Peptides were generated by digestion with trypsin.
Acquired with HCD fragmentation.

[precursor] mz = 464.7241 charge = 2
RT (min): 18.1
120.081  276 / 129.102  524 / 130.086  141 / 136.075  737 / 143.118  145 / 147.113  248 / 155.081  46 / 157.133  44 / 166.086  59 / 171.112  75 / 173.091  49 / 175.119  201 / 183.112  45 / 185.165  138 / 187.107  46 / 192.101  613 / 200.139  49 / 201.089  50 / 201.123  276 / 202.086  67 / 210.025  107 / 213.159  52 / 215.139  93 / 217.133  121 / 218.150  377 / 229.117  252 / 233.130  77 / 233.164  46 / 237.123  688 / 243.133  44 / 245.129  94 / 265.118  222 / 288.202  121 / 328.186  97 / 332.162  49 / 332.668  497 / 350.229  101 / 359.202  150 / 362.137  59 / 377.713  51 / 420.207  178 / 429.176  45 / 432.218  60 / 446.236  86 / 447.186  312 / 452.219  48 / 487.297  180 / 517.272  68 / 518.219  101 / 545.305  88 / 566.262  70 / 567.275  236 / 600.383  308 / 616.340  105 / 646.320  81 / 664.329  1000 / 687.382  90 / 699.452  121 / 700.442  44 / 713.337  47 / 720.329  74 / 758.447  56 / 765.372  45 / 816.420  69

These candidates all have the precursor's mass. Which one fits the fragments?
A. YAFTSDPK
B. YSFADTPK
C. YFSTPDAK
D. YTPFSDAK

Choice D (YTPFSDAK).

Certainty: 0.99
Annotated peaks:
147.113 y1
218.150 y2
420.207 y4
567.275 y5
664.329 y6
332.668 y6^2
765.372 y7
265.118 b2
129.102 y1-H2O
130.086 y1-NH3
200.139 y2-H2O
201.123 y2-NH3
646.320 y6-H2O
237.123 a2
217.133 internal-PF-CO
245.129 internal-PF
332.162 internal-PFS
447.186 internal-PFSD
518.219 internal-PFSDA
120.081 Imm-F
136.075 Imm-Y